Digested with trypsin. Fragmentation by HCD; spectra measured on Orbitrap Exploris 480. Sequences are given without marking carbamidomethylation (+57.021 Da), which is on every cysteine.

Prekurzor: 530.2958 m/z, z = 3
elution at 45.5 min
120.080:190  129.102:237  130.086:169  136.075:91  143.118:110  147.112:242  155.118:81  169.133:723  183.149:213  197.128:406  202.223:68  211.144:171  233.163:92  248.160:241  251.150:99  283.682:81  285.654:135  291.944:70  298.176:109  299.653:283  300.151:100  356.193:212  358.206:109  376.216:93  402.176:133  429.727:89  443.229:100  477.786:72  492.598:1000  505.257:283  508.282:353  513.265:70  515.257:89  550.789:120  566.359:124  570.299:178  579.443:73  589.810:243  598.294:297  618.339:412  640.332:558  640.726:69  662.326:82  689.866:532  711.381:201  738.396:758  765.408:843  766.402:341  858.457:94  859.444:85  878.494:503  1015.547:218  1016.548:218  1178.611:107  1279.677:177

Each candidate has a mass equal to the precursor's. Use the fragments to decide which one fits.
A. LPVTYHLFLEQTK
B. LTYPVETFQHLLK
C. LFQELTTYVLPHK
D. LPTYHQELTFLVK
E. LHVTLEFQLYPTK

A. In terms of matched b and y ions, the counts are 18 for A, 4 for B, 2 for C, 4 for D and 6 for E.

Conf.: 99%
Interpreted peaks: y1 at 147.11, y2 at 248.16, y3 at 376.22, y4 at 505.26, y5 at 618.34, y6 at 765.41, y7 at 878.49, y8 at 1015.55, y8(2+) at 508.28, y9 at 1178.61, y9(2+) at 589.81, y10 at 1279.68, y10(2+) at 640.33, y11(2+) at 689.87, y12(2+) at 738.40, y12(3+) at 492.60, b2 at 211.14, b6 at 711.38, b6(2+) at 356.19, y1-H2O at 129.10, y1-NH3 at 130.09, y3-H2O at 358.21, a2 at 183.15, PV-CO internal at 169.13, PV internal at 197.13, HL internal at 251.15, PVT internal at 298.18, TYH internal at 402.18, TYHL internal at 515.26, PVTYH internal at 598.29, immonium F at 120.08, immonium Y at 136.08, y8 13C at 1016.55